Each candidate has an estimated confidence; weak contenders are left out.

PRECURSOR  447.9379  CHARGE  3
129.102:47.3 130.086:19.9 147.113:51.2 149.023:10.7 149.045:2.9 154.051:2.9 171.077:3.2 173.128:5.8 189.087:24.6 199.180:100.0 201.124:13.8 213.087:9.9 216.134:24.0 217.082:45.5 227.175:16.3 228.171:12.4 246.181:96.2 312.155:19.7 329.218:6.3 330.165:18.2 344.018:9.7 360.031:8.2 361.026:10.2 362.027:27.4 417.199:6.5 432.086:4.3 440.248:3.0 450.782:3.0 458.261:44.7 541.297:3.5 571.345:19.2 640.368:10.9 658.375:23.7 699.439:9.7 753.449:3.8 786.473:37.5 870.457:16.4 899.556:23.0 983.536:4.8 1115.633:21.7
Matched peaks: 147.11 y1, 246.18 y2, 458.26 y4, 571.35 y5, 699.44 y6, 786.47 y7, 899.56 y8, 1115.63 y10, 227.18 b2, 129.10 y1-H2O, 130.09 y1-NH3, 228.17 y2-H2O, 440.25 y4-H2O, 753.45 b7-H2O, 199.18 a2, 173.13 internal IS-CO, 189.09 internal SE-CO, 201.12 internal IS, 213.09 internal PD, 216.13 internal SK, 217.08 internal SE, 312.16 internal PDV, 329.22 internal ISK, 330.17 internal ISE, 417.20 internal SEIS
Peptide: IISEISKLPDVK, probability 99%
Modified residues: none
Elemental formula: C61H108N14O19
Calculated monoisotopic mass: 1340.7915 Da
Share of listed intensity explained: 83%
Cleavages seen: 8 of 11

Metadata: Sample from Nitrososphaera viennensis EN76. Recorded for this sample: strain: EN76; material: cells; treatment: copper limitation (TETA chelator); time: 13 days; extract: TRIzol protein extract. Protease for the digest: trypsin. Tandem mass spectra were obtained on Q Exactive Plus. The peak lists were processed by MaxQuant, which moves fragments of known charge to their 1+ m/z.